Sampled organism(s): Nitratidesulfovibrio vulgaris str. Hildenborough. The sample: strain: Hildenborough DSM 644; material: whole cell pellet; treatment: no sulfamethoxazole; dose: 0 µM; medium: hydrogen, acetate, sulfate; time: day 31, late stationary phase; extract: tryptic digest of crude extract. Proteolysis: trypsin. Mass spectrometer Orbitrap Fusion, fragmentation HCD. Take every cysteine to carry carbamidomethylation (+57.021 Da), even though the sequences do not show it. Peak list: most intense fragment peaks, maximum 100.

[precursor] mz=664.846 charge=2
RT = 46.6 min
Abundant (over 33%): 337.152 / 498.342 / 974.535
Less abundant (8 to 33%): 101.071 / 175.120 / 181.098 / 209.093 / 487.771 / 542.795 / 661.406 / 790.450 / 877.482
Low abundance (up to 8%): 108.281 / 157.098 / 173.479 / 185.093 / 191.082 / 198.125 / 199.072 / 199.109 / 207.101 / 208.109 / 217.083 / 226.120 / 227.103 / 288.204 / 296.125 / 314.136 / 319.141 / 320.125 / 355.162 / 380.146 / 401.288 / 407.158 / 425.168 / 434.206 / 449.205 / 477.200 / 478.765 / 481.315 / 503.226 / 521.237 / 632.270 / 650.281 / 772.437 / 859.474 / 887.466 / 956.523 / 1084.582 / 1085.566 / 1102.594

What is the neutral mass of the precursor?
1327.677 Da, where the mass equals 2 times (m/z − 1.00728).

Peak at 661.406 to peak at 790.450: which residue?
Gap of 129.044 observed, consistent with residue mass 129.043 for glutamate (E).

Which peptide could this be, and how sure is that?
EPQPSEYPLIR
Assignment confidence: near certain, 99%

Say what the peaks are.
imm Q 101.07; internal PS-CO 157.10; y1 175.12; internal PS 185.09; internal PQ-CO 198.13; internal SE-H2O 199.07; a2 199.11; b2-H2O 209.09; internal SE 217.08; internal PQ 226.12; b2 227.10; y2 288.20; internal PSE-H2O 296.13; internal PSE 314.14; b3-H2O 337.15; b3 355.16; internal SEY 380.15; y3 401.29; b4-H2O 434.21; internal PSEY 477.20; y8-H2O++ 478.77; y4-NH3 481.32; y8++ 487.77; y4 498.34; b5-H2O 521.24; y9-H2O++ 542.80; b6-H2O 650.28; y5 661.41; y6-H2O 772.44; y6 790.45; y7-H2O 859.47; y7 877.48; y8-H2O 956.52; y8 974.54; y9-H2O 1084.58; y9-NH3 1085.57; y9 1102.59

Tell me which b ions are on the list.
b2 and b3.